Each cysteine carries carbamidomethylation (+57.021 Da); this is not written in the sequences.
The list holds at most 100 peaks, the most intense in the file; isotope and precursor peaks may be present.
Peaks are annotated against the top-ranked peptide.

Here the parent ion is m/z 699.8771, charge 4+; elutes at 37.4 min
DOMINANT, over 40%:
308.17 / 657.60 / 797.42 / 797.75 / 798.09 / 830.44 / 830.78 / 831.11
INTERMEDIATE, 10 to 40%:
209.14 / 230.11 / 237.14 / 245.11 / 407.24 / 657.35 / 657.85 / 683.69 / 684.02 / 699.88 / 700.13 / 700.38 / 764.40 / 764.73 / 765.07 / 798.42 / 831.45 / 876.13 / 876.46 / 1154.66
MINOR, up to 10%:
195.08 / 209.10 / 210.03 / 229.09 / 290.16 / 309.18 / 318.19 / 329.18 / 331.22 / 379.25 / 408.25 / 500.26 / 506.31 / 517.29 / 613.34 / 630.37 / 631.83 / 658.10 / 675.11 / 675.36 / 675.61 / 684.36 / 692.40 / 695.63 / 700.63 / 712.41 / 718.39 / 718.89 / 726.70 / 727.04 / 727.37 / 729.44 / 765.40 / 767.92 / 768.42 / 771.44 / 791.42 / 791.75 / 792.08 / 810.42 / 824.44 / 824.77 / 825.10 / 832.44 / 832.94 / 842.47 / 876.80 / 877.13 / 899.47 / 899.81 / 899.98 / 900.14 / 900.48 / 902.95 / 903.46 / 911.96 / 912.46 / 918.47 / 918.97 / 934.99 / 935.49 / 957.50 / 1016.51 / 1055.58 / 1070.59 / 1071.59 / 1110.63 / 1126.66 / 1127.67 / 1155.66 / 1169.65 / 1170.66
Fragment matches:
y2 +RR	331.22
y4 +GE	517.29
y5 +L	630.37
y6 +V	729.44
y13^2	718.39
y14^2 +V	767.92
y17^2 +GDE	918.47
y19^3 +GR	683.69
y20^3 +E	726.70
y21^3 +L	764.40
y22^3 +V	797.42
y23^3 +V	830.44
y24^3 +H	876.13
y24^4	657.35
y25^4 +A	675.11
b3 +VAH	308.17
b4 +V	407.24
b5 +V	506.31
b12^2	631.83
y4-NH3	500.26
y5-NH3	613.34
y6-NH3	712.41
y19-NH3^2	1016.51
b3-H2O	290.16
b18-H2O^2	911.96
a4	379.25
parent-NH3^4	695.63
parent^4	699.88
int. AH	209.10
int. HV-CO	209.14
int. HV	237.14
b3 13C	309.18
b4 13C	408.25
y24^4 13C	657.60
y24^4 13C2	657.85
y24^4 13C3	658.10
y25^4 13C	675.36
y25^4 13C2	675.61
y19^3 13C	684.02
y19^3 13C2	684.36
parent^4 13C	700.13
parent^4 13C2	700.38
parent^4 13C3	700.63
y13^2 13C	718.89
y20^3 13C	727.04
y20^3 13C2	727.37
y21^3 13C	764.73
y21^3 13C2	765.07
y21^3 13C3	765.40
y14^2 13C	768.42
y22^3 13C	797.75
y22^3 13C2	798.09
y22^3 13C3	798.42
y23^3 13C	830.78
y23^3 13C2	831.11
y23^3 13C3	831.45
y24^3 13C	876.46
y24^3 13C2	876.80
y24^3 13C3	877.13
b18-H2O^2 13C	912.46
y17^2 13C	918.97
Rank 1: VAHVVLEGRGDEVGTSAYNLVLGERR - 0.99
Precursor error: +4.1 ppm
Share of listed intensity explained: 80%
Backbone bonds with an ion: 14 of 25
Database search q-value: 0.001
From protein: Putative Peptidoglycan-associated lipoprotein (NITINOP_2314, A0A0S4KXL5)
Residues: 108-133
Measured neutral mass: 2795.479 Da

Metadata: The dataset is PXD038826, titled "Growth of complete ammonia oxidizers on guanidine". Derived from Candidatus Nitrospira inopinata. The protease used was trypsin. Which instrument and fragmentation? Q Exactive HF and HCD.